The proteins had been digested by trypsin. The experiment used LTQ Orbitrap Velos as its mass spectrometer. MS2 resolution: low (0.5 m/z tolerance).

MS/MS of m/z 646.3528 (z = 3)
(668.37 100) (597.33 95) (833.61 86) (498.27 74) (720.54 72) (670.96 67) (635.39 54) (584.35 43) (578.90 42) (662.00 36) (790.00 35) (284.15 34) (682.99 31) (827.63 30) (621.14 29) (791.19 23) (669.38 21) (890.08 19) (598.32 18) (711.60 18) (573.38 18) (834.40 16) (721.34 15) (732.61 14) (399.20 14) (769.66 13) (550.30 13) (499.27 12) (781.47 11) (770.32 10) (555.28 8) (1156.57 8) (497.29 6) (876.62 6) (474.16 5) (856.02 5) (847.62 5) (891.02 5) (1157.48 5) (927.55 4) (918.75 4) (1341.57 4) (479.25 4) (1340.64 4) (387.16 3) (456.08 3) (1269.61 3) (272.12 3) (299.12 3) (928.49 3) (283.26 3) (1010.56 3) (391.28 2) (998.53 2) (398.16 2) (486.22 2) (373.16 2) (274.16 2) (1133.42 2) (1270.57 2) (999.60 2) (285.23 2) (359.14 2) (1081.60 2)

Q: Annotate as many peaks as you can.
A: y(2) = 284.15; y(3) = 399.20; y(4) = 498.27; y(5) = 597.33; y(5)++ = 299.12; y(6) = 668.37; y(7) = 781.47; y(7)++ = 391.28; y(9) = 1010.56; y(12)++ = 682.99; y(13)++ = 732.61; y(14)++ = 790.00; y(15)++ = 833.61; y(16)++ = 890.08; y(17)++ = 918.75; b(3) = 272.12; b(4) = 359.14; b(5) = 474.16; b(6) = 573.38; b(9) = 927.55; b(11) = 1156.57; b(11)++ = 578.90; b(12) = 1269.61; b(12)++ = 635.39; b(13) = 1340.64; b(13)++ = 670.96; b(14)++ = 720.54; b(15)++ = 769.66; b(16)++ = 827.63; b(6)-H2O = 555.28; b(13)-H2O++ = 662.00; b(14)-H2O++ = 711.60; y(4) isotope = 499.27; y(5) isotope = 598.32; y(6) isotope = 669.38; b(9) isotope = 928.49; b(11) isotope = 1157.48; b(12) isotope = 1270.57

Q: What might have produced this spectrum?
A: TGISDVFAK(+8.01)NDLAVVDVR(+10.01)
Confidence: very high

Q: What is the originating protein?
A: Nucleolin (NCL, P19338), residues 325 to 342.